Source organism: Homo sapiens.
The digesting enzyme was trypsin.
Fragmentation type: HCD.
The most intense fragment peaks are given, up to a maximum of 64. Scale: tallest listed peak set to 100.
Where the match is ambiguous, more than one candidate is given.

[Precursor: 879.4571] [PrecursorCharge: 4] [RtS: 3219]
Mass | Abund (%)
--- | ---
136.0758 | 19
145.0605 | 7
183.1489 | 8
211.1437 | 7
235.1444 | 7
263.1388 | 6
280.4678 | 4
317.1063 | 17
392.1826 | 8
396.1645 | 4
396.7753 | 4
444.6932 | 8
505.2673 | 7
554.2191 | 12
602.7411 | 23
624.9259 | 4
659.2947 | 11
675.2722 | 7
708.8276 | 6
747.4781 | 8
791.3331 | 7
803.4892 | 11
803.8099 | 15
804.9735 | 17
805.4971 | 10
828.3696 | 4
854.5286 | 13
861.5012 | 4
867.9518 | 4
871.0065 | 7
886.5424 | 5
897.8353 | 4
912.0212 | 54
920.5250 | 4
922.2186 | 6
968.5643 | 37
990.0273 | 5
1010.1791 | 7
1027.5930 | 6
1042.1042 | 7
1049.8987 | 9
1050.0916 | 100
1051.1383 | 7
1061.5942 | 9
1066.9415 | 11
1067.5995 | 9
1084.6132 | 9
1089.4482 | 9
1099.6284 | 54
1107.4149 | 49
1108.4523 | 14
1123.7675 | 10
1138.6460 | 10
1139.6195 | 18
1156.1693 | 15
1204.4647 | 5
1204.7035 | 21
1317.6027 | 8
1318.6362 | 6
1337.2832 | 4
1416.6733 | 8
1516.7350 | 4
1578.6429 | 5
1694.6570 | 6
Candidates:
#1 GSGDPSSSSSSGNPLVYLDVDANGKPLGRVVLELK (prob. 90%)
Chemical formula: C151H248N42O54 | Calculated monoisotopic mass: 3513.7951 Da | Precursor mass error: +1.2 ppm | Share of listed intensity explained: 53% | Bond coverage: 9 of 34 | Protein: Peptidyl-prolyl cis-trans isomerase F, mitochondrial (PPIF, P30405) | Observed mass: 3513.799 Da | Order taken from the database: G1-S2, G3-D4, P5-N13, D19-V20, D21-K35
What each peak is: 1050.0916 y19^2+, 912.0212 y17^2+, 1099.6284 y20^2+, 1107.4149 b13, 968.5643 y18^2+, 1204.7035 y22^2+, 136.0758 imm(Y), 317.1063 b4, 804.9735 y15^2+, 1156.1693 y21^2+, 183.1489 internal-PL-28, 392.1826 internal-YLD, 145.0605 b2, 211.1437 internal-PL, 235.1444 internal-VY-28, 263.1388 internal-VY, 1204.4647 b14